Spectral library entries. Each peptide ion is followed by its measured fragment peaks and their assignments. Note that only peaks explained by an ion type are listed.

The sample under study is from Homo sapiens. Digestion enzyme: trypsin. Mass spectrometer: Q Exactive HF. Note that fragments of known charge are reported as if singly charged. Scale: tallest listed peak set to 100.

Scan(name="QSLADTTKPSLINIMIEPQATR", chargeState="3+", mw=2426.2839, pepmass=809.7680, ions=[(175.1186, 9, "y1"), (185.1299, 8, "int(LA)"), (188.1035, 11, "a2"), (198.0878, 11, "b2-H2O"), (200.1411, 8, "int(IN-CO)"), (216.0968, 13, "b2"), (226.1192, 14, "int(PQ)"), (228.1343, 10, "int(IN)"), (230.1484, 9, "int(TK)"), (298.1763, 8, "int(PSL)"), (312.1559, 9, "b3-NH3"), (329.1829, 9, "b3"), (555.2831, 9, "y5-NH3"), (572.3137, 85, "y5"), (638.3898, 7, "int(PSLINI)"), (701.3577, 26, "y6"), (814.4414, 82, "y7"), (945.4784, 100, "y8"), (1058.5656, 30, "y9"), (1172.6083, 46, "y10"), (1285.6786, 12, "y11"), (1582.8558, 23, "y14")])
P(correct): 99%

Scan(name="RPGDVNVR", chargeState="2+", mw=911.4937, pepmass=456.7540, ions=[(157.1091, 10, "y1-H2O"), (158.0929, 8, "y1-NH3"), (175.1193, 25, "y1"), (378.7053, 7, "y7^2+"), (409.1859, 4, "b4-NH3"), (426.2083, 15, "b4"), (447.7491, 7, "parent-H2O^2+"), (487.2979, 21, "y4"), (525.2744, 5, "b5"), (622.2999, 6, "b6-NH3"), (639.3213, 18, "b6"), (659.3467, 7, "y6"), (710.3923, 14, "a7"), (738.3919, 6, "b7"), (756.4047, 35, "y7"), (912.5023, 100, "parent")])
P(correct): 99%

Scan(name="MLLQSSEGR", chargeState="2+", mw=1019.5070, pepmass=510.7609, ions=[(158.0931, 6, "y1-NH3"), (175.1194, 15, "y1"), (217.0821, 5, "int(SE)"), (217.1372, 100, "a2"), (232.1402, 22, "y2"), (242.1494, 28, "int(LQ)"), (245.1316, 39, "b2"), (323.1497, 8, "y6-H2O^2+"), (448.2193, 5, "y4"), (535.2479, 59, "y5"), (645.2968, 10, "y6-H2O"), (646.2736, 22, "y6-NH3"), (663.3055, 51, "y6"), (776.3900, 90, "y7"), (889.4749, 12, "y8")])
P(correct): 99%

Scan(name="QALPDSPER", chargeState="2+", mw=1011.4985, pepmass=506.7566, ions=[(158.0919, 6, "y1-NH3"), (172.1076, 17, "a2"), (175.1187, 30, "y1"), (182.0927, 40, "b2-H2O"), (183.0753, 6, "b2-NH3"), (200.1033, 25, "b2"), (295.1759, 10, "b3-H2O"), (296.1598, 10, "b3-NH3"), (313.1864, 16, "b3"), (350.6658, 14, "y6^2+"), (384.1866, 12, "y3-NH3"), (401.2123, 10, "y3"), (471.2209, 5, "y4-NH3"), (488.2460, 100, "y4"), (603.2728, 26, "y5"), (683.2953, 6, "y6-NH3"), (700.3267, 80, "y6"), (813.4068, 18, "y7")])
P(correct): 99%

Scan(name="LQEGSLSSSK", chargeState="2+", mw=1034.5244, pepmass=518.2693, ions=[(147.1128, 47, "y1"), (173.1282, 21, "int(SL-CO)"), (201.1238, 32, "int(SL)"), (216.1340, 15, "y2-H2O"), (225.1227, 44, "b2-NH3"), (234.1459, 42, "y2"), (242.1502, 48, "b2"), (321.1770, 66, "y3"), (390.1978, 10, "y4-H2O"), (408.2088, 87, "y4"), (521.2938, 25, "y5"), (608.3245, 10, "y6"), (647.3392, 8, "y7-H2O"), (665.3475, 83, "y7"), (776.3779, 46, "y8-H2O"), (794.3901, 100, "y8"), (904.4345, 39, "y9-H2O"), (905.4185, 60, "y9-NH3")])
P(correct): 99%